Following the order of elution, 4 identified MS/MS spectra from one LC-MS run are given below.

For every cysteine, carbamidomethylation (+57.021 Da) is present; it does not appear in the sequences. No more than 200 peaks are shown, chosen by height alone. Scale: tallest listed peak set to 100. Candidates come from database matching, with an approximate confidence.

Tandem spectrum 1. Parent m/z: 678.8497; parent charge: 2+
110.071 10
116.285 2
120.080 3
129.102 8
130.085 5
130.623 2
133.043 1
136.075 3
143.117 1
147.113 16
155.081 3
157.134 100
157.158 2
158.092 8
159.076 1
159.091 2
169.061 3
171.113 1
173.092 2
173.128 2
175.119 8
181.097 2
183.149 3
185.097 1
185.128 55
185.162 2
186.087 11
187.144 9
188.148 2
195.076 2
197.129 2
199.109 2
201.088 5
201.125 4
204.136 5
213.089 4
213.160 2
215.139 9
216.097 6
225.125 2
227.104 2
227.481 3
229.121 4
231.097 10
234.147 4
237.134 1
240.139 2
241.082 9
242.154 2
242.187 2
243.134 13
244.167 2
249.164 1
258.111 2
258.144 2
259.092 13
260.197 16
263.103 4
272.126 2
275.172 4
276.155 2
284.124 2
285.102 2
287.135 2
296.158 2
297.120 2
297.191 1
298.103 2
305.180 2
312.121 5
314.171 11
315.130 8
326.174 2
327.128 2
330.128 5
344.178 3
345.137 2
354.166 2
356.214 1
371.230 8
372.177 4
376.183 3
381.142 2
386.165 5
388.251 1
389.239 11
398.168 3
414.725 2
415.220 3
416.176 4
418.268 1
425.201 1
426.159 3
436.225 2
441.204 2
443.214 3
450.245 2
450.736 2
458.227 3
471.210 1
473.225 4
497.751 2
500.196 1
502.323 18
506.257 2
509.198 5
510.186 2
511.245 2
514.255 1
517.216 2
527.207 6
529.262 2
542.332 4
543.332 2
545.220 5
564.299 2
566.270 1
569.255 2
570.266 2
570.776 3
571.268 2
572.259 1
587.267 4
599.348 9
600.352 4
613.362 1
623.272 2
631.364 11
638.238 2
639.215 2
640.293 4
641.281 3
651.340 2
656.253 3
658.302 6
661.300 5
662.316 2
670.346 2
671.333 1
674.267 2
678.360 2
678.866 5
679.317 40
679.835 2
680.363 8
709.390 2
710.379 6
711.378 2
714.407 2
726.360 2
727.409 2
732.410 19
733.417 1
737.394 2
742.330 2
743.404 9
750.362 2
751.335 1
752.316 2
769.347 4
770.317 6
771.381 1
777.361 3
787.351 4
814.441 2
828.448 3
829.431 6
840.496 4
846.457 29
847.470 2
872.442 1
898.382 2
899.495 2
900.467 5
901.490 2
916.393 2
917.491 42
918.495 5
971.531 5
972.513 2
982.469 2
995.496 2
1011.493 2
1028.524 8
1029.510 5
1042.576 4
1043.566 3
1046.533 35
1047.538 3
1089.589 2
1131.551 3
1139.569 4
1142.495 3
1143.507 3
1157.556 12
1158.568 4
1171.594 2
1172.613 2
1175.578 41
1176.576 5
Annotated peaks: 147.113 (y1+); 186.087 (b2+); 599.348 (y7+); 129.102 (y1-H2O+); 315.130 (b3+); 158.092 (a2+); 371.230 (y4-NH3+); 710.379 (y8-NH3+); 971.531 (y10+); 130.085 (y1-NH3+); 386.165 (b4+); 204.136 (y2+); 840.496 (y9+); 542.332 (y6+); 600.352 (y7+ iso1); 275.172 (y3+); 1042.576 (y11+); 169.061 (b2-NH3+); 727.409 (y8+); 287.135 (a3+); 297.120 (b3-H2O+); 1171.594 (y12+); 711.378 (y8-NH3+ iso1); 543.332 (y6+ iso1); 517.216 (b5+); 258.144 (y3-NH3+); 670.346 (prec-NH3++); 298.103 (b3-NH3+); 388.251 (y4+)
Suggested sequence: NAEAMLQGPGLAGK, 0.90
Theoretical neutral mass: 1355.6867 Da
Precursor mass error: -1.4 ppm

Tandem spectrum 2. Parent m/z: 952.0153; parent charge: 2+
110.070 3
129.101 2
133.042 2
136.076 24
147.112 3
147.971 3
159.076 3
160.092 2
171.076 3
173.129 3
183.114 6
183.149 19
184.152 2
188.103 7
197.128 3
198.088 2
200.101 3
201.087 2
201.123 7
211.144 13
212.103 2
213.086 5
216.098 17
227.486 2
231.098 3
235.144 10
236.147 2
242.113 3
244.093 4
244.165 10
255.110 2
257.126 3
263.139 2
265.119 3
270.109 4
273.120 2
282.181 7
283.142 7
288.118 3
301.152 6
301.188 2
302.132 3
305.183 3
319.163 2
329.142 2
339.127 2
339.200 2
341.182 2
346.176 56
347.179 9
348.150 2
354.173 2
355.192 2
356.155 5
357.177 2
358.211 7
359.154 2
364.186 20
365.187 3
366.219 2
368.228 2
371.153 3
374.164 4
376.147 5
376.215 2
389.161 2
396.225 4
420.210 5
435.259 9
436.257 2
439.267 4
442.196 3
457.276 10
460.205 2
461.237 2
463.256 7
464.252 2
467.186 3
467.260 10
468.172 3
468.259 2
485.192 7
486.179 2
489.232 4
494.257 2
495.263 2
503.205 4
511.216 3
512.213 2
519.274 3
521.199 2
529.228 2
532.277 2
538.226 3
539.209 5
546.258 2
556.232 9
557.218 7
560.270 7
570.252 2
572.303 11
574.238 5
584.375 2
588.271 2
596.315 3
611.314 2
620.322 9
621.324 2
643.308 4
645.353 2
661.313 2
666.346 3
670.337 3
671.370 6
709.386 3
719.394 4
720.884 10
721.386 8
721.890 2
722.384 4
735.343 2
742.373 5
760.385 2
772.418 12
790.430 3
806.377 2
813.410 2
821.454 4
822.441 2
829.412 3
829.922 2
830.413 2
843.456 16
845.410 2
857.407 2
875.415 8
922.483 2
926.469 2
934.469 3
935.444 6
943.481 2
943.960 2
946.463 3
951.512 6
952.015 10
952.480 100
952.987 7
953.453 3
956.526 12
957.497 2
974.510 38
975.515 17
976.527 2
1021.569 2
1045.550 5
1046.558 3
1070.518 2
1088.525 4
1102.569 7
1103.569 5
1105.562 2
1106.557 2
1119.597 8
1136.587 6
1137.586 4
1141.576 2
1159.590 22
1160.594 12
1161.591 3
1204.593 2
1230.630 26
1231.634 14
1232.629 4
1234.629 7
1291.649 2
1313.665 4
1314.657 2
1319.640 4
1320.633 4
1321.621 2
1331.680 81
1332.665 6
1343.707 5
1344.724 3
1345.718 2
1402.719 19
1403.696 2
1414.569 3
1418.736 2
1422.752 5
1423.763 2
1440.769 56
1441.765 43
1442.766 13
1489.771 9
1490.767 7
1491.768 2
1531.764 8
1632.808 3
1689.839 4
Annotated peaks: 1440.769 (y16+); 346.176 (b3-H2O+); 1441.765 (y16+ iso1); 974.510 (y10+); 1230.630 (y14+); 136.076 (imm(Y)); 1159.590 (y13+); 364.186 (b3+); 183.149 (int PI-CO); 975.515 (y10+ iso1); 1231.634 (y14+ iso1); 1442.766 (y16+ iso2); 211.144 (int PI); 1160.594 (y13+ iso1); 772.418 (y8-H2O+); 952.015 (prec++); 720.884 (y16++); 235.144 (int YV-CO); 467.260 (int PIAGGA); 347.179 (b3-H2O+ iso1); 620.322 (y6+); 435.259 (a4+); 721.386 (y16++ iso1); 282.181 (int PIA); 201.123 (b2+); 1102.569 (y12+); 463.256 (b4+); 283.142 (int GGAP); 183.114 (b2-H2O+); 1045.550 (y11+); 420.210 (y4+); 1103.569 (y12+ iso1); 1422.752 (y16-H2O+); 1343.707 (y15+); 1232.629 (y14+ iso2); 719.394 (y7+); 396.225 (int PIAGG); 305.183 (y3+); 1161.591 (y13+ iso2); 265.119 (int TY); 173.129 (a2+); 519.274 (y5+); 257.126 (int AGGA); 147.112 (y1+); 197.128 (int VP); 790.430 (y8+); 365.187 (b3+ iso1); 159.076 (int SA); 1046.558 (y11+ iso1); 943.481 (prec-NH3++); 339.200 (int PIAG); 1423.763 (y16-H2O+ iso1); 621.324 (y6+ iso1); 468.259 (int PIAGGA iso1); 461.237 (int TYVP); 263.139 (int YV); 129.101 (y1-H2O+); 721.890 (y16++ iso2); 957.497 (y10-NH3+); 184.152 (int PI-CO iso1); 1141.576 (y13-H2O+); 236.147 (int YV-CO iso1)
Suggested sequence: VTYVPIAGGAPSAVTVDGTK, 0.99
Theoretical neutral mass: 1902.0098 Da
Precursor mass error: +3.3 ppm
Probable second peptide in the scan: NTGTEAPDYLATVDVNPK (2+, m/z 952.96): 216.098 (b2+); 244.165 (y2+); 273.120 (b3+); 358.211 (y3+); 374.164 (b4+); 457.276 (y4+); 503.205 (b5+); 572.303 (y5+); 671.370 (y6+); 843.456 (y8+); 1119.597 (y10+); 1234.629 (y11+); 1331.680 (y12+); 1402.719 (y13+); 1531.764 (y14+); 1632.808 (y15+); 1689.839 (y16+)

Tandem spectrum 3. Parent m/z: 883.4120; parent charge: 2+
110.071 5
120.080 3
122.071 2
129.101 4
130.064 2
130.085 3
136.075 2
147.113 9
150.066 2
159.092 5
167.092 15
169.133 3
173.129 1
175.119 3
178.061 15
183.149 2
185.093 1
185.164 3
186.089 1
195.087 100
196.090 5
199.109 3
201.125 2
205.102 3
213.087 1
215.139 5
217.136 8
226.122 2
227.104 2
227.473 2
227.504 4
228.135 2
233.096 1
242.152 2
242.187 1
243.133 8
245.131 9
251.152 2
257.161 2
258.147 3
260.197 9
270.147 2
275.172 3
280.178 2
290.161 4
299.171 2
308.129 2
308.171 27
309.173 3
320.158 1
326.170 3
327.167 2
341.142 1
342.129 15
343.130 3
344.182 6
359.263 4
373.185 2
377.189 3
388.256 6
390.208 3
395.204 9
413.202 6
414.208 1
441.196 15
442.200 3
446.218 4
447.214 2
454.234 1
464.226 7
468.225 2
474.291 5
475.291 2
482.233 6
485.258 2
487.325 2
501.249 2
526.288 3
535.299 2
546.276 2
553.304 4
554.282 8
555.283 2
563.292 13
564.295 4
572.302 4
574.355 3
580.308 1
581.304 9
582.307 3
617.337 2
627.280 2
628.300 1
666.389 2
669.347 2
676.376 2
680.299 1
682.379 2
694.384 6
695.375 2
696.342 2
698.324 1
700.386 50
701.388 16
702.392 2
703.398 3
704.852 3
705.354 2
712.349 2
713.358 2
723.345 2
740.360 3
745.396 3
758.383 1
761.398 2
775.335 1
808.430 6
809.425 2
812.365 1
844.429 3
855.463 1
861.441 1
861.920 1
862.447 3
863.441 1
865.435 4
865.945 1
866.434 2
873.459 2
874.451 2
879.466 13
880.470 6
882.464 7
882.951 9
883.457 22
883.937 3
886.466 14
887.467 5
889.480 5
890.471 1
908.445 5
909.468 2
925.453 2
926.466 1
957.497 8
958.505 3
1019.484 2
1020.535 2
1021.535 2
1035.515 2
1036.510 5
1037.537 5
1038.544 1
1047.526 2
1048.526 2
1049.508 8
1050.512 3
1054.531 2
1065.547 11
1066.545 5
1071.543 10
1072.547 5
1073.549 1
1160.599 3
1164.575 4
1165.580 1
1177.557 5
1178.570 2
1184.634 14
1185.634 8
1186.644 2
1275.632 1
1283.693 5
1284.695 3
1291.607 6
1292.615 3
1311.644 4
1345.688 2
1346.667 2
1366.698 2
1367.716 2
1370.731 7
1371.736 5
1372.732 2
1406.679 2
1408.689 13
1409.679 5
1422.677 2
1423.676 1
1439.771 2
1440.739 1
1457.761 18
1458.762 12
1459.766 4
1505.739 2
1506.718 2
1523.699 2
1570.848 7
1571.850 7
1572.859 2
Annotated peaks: 147.113 (y1+); 1049.508 (y8+); 243.133 (b2+); 344.182 (b3+); 388.256 (y3+); 1291.607 (y10+); 215.139 (a2+); 159.092 (imm(W)); 889.480 (y7+); 1177.557 (y9+); 129.101 (y1-H2O+); 258.147 (y2-NH3+); 275.172 (y2+); 130.085 (y1-NH3+); 574.355 (y5+); 703.398 (y6+); 1050.512 (y8+ iso1); 1292.615 (y10+ iso1); 326.170 (b3-H2O+); 1178.570 (y9+ iso1); 257.161 (y2-H2O+); 487.325 (y4+); 1523.699 (y12+)
Suggested sequence: LETMNQCWESVLQK, 0.90
Theoretical neutral mass: 1764.8175 Da
Precursor mass error: -4.6 ppm

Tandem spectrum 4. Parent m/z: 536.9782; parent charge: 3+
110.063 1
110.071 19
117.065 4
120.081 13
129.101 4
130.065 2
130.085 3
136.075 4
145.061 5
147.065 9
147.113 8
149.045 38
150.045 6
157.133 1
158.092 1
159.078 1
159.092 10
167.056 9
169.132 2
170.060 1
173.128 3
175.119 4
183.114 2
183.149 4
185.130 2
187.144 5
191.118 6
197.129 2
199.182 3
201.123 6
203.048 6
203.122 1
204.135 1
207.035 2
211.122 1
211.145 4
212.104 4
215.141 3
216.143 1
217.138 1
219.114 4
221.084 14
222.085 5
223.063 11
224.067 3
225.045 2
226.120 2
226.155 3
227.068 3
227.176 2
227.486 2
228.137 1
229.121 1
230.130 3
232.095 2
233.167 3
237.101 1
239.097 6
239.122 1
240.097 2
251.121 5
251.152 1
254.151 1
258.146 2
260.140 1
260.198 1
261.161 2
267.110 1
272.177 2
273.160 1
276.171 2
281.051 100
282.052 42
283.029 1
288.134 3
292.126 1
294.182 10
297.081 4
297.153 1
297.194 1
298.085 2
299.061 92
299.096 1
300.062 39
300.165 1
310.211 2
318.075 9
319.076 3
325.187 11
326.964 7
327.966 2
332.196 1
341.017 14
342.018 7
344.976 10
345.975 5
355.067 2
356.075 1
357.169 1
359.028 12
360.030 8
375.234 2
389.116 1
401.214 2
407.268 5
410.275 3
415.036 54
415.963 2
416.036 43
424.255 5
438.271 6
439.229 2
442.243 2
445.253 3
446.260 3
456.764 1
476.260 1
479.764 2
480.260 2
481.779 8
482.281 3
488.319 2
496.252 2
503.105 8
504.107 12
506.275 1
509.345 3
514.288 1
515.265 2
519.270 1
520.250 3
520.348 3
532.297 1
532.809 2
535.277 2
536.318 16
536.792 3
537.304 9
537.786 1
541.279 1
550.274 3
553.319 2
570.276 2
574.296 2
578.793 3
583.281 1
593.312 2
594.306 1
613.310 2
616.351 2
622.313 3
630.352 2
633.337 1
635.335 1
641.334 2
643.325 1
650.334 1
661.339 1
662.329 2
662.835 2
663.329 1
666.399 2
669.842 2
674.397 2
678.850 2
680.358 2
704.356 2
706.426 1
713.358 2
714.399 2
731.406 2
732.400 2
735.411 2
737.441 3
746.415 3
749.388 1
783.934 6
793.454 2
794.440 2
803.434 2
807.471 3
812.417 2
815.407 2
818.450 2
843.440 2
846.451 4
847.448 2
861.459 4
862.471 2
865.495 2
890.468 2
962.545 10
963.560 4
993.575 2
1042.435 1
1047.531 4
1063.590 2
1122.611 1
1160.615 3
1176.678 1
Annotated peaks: 110.071 (imm(H)); 120.081 (imm(F)); 325.187 (y5-NH3++); 962.545 (y8+); 481.779 (y8++); 191.118 (a2+); 219.114 (b2+); 175.119 (y1+); 482.281 (y8++ iso1); 737.441 (y6+); 666.399 (y5+); 553.319 (y4+); 1063.590 (y9+); 865.495 (y7+); 630.352 (y11-H2O++); 532.297 (y9++); 1176.678 (y10+); 332.196 (b3+); 158.092 (y1-NH3+)
Suggested sequence: FALTLTPQALHIQR, 0.90
Theoretical neutral mass: 1607.9148 Da
Precursor mass error: -1.2 ppm

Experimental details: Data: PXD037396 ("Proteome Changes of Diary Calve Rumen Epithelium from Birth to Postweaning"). The sample under study is from Bos taurus. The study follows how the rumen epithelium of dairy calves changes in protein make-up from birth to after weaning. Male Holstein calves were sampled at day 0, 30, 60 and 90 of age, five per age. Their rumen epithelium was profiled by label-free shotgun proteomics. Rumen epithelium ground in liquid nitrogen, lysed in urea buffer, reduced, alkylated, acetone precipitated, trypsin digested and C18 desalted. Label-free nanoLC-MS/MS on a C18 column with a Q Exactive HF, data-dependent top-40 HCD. The sample: strain: Holstein; material: rumen epithelium. The proteins had been digested by trypsin. MS/MS on Q Exactive HF, fragmentation by HCD.